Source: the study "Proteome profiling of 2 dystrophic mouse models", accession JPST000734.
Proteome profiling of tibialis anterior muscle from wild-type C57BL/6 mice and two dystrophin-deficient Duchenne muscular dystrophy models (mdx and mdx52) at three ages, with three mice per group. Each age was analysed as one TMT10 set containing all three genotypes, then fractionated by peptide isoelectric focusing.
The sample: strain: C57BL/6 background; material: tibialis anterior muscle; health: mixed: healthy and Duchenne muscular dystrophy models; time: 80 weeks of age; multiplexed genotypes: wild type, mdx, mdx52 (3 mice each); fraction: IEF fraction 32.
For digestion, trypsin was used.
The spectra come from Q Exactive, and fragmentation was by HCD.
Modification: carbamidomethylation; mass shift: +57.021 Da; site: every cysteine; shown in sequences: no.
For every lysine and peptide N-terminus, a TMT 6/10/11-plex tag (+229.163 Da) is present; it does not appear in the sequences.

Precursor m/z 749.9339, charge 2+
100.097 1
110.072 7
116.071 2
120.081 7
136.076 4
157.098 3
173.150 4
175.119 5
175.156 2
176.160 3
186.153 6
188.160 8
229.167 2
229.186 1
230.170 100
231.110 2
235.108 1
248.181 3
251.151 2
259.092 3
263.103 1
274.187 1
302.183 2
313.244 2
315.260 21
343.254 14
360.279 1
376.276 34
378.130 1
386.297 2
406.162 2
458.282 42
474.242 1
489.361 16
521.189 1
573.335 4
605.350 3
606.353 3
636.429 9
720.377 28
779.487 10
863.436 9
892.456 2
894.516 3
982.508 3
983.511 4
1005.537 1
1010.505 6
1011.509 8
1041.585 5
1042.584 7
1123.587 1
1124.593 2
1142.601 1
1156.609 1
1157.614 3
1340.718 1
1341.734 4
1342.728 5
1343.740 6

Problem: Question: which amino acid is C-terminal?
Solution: That is lysine (K).

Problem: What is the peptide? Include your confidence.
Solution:
- IDFDE[+14.0157]FLK (90%)

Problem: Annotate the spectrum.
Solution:
- 376.28: y1
- 489.36: y2
- 636.43: y3
- 779.49: y4
- 894.52: y5
- 1041.59: y6
- 1156.61: y7
- 343.25: b1
- 458.28: b2
- 605.35: b3
- 720.38: b4
- 863.44: b5
- 1010.51: b6
- 1123.59: b7
- 315.26: a1
- 982.51: a6
- 235.11: internal DF-28
- 259.09: internal DE[+14.0157]
- 263.10: internal DF
- 378.13: internal DFD
- 406.16: internal FDE[+14.0157]
- 521.19: internal DFDE[+14.0157]
- 120.08: F immonium
- 230.17: whole tag
- 983.51: a6 M+1
- 1011.51: b6 M+1

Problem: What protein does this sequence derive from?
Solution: Troponin C, skeletal muscle (Tnnc2, P20801), residues 147 to 154.

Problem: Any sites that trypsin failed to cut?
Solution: No missed sites.

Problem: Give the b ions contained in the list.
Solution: b1, b2, b3, b4, b5, b6 and b7.